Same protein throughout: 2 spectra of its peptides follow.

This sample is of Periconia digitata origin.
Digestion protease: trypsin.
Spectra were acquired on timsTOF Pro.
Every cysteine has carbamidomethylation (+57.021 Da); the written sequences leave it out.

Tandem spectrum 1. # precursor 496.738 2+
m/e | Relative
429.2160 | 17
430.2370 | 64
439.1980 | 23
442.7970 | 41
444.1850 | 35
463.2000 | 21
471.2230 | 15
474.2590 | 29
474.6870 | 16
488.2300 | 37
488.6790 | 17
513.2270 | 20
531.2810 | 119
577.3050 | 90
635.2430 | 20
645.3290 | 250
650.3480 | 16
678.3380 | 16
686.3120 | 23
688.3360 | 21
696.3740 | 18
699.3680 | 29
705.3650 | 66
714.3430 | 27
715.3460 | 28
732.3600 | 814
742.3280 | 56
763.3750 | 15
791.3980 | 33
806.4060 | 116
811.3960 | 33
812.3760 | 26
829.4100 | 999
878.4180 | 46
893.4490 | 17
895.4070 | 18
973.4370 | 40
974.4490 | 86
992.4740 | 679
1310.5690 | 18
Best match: YPSNGDAIR
Confidence: almost certain
Other candidates: none close
Fragment ions:
y4	474.2590
y5	531.2810
y6	645.3290
y7	732.3600
y8	829.4100
y7-H2O	714.3430
y7-NH3	715.3460
y8-H2O	811.3960
y8-NH3	812.3760
b4-H2O	444.1850
precursor-NH3^2+	488.2300
precursor	992.4740

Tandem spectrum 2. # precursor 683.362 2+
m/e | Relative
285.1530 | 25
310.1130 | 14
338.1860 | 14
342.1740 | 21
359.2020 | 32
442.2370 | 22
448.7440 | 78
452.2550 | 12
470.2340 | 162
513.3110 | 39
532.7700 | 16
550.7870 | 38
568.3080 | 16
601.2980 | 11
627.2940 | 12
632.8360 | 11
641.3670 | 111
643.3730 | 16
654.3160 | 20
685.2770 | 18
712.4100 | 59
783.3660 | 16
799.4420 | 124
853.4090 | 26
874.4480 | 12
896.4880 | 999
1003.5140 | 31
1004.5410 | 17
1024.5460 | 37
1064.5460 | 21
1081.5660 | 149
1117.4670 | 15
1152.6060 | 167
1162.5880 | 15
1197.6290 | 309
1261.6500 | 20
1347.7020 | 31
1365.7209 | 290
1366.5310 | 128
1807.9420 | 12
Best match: NVAGQPSAGAPAVAR
Confidence: almost certain
Other candidates: none close
Fragment ions:
y5	513.3110
y7	641.3670
y8	712.4100
y9	799.4420
y10	896.4880
y10^2+	448.7440
y11	1024.5460
y12	1081.5660
y13	1152.6060
b3	285.1530
b4	342.1740
b5	470.2340
b7	654.3160
b10	853.4090
y12-NH3	1064.5460
y12-NH3^2+	532.7700
a5	442.2370
precursor	1365.7209

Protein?
Dolichyl-phosphate-mannose--protein mannosyltransferase (PDIGIT_LOCUS6958, A0A9W4XQM6).

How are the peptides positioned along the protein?
NVAGQPSAGAPAVAR (21-35), YPSNGDAIR (402-410).

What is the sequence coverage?
24 out of 740 residues (3%).